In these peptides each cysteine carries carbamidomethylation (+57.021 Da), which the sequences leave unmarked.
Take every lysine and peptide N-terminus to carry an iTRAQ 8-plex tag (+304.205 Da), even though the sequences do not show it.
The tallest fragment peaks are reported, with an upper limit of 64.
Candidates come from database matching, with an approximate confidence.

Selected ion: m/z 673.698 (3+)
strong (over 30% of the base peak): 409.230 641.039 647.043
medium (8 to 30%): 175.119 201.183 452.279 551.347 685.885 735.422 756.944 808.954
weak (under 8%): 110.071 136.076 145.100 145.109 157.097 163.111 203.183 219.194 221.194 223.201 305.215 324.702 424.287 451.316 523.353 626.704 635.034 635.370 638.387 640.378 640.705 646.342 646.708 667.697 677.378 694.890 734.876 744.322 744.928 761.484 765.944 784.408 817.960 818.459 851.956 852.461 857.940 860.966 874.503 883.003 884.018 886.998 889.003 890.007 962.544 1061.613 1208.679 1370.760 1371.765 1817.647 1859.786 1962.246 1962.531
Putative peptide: no peptide assigned

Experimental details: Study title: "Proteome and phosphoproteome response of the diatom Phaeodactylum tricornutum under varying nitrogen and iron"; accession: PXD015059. Sample species: Phaeodactylum tricornutum. The instrument in this experiment was LTQ Orbitrap Velos.